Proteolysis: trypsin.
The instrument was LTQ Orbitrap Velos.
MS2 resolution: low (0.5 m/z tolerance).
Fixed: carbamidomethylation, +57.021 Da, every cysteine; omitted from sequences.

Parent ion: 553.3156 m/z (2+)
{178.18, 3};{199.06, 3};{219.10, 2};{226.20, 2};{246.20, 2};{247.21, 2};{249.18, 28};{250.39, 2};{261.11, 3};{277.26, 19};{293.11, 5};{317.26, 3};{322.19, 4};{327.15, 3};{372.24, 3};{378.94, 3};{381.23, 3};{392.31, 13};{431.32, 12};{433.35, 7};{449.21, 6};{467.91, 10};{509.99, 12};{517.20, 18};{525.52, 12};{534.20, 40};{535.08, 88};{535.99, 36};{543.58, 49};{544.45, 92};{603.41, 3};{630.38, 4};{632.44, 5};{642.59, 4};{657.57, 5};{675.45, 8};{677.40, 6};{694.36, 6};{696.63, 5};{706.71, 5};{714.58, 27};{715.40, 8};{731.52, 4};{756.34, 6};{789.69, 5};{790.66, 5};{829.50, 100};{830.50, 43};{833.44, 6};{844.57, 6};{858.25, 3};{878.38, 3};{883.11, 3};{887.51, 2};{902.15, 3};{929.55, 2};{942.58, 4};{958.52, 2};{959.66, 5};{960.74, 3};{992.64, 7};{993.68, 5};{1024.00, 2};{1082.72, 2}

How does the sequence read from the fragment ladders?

For the precursor at m/z 553.3156 in charge state 2+, the neutral mass is 1104.617 Da.

y series, read from the C-terminus, starting from water plus a proton (19.018):
y2 246.20: +227.18 = maybe A + R, or K/Q + V, or L/I + N; order not shown
y3 317.26: +71.06 = A
y? 657.57: +340.31 = a gap of unknown composition
y? 714.58: +57.01 = G
y? 829.50: +114.92 = D
y? 992.64: +163.14 = Y
MH+ exceeds the last y ion by 112.98, corresponding to L/I

In the b series, reading runs from the N-terminus and begins at a proton (1.007):
b2 277.26: +276.25 = maybe E + F, or E + M(+15.99), or L/I + Y; order not shown
b3 392.31: +115.05 = D
b4 449.21: +56.90 = G
b6 675.45: +226.24 = maybe E + P, or L/I + L/I; order not shown
b? 959.66: +284.21 = maybe F + H, or H + M(+15.99), or K/Q + R; order not shown
MH+ minus water minus the last b ion: 127.95 = K/Q

From b 675.45, y 317.26 and the neutral mass: 113.92 = N
From b 959.66, y 246.20 and the neutral mass: 99.23 = V

Sequence with mass gaps: LYDG[226.24 Da]NAV(K/Q). Mass does not tell L from I, so L stands for either.

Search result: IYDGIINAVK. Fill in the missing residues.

The gap of 226.24 is II, calculated 226.168.
Whole peptide: calculated 1104.618 Da, measured 1104.617.

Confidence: 99%
Peak identities:
mz,ion
246.20,y2
249.18,a2
277.26,b2
317.26,y3
392.31,b3
431.32,y4 or b4-18
449.21,b4
657.57,y6
675.45,b6
714.58,y7
715.40,y7 13C
829.50,y8
830.50,y8 13C
942.58,b9-17
959.66,b9
960.74,b9 13C
992.64,y9
993.68,y9 13C